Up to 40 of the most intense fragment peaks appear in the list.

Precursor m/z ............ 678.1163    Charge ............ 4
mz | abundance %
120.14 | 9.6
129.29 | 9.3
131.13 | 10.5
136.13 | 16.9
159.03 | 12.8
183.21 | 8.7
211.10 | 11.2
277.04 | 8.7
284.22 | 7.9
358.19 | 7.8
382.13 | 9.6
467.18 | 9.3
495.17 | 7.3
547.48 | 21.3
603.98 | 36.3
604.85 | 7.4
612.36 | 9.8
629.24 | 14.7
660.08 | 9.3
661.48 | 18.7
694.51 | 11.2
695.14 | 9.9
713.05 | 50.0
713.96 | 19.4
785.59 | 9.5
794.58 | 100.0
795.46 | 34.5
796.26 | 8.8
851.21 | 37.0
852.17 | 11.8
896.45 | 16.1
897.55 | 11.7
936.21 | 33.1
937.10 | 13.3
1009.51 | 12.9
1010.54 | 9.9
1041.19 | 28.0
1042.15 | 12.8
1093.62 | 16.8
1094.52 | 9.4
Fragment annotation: [(794.58, "y13(2+)"), (713.05, "y12(2+)"), (851.21, "y14(2+) or y22(3+)"), (603.98, "y10(2+)"), (936.21, "y16(2+)"), (1041.19, "y18(2+)"), (547.48, "y9(2+)"), (661.48, "y11(2+)"), (136.13, "imm. Y"), (1093.62, "y9"), (896.45, "b9"), (629.24, "b6"), (1009.51, "b10"), (897.55, "b9 isotope"), (131.13, "a2"), (1010.54, "b10 isotope"), (695.14, "b13(2+)"), (785.59, "y13-18(2+)"), (1094.52, "y9 isotope")]
Assignment: SAGWNIPIGLLYCDLPEPRKPLEK
P(correct): 0.90
Error: +0.0 ppm
Share of listed intensity explained: 66%
Source protein: Serotransferrin (TF, P02787)
Location: 144-167
Protein's organism: Homo sapiens
Residues whose order the peaks leave open: S1-I6, P7-I8, P16-K24

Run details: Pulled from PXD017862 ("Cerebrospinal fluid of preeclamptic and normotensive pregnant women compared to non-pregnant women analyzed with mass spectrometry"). In terms of species, the sample is from Homo sapiens. CSF (1 mL) taken before anesthetic administration, centrifuged within one hour, stored at -80 °C; label-free LC-MS/MS on an Orbitrap Fusion Lumos. Protein cleavage by trypsin. Instrument: Orbitrap Fusion Lumos; fragmentation: HCD. Fragment masses are of low resolution, good to about 0.5 m/z.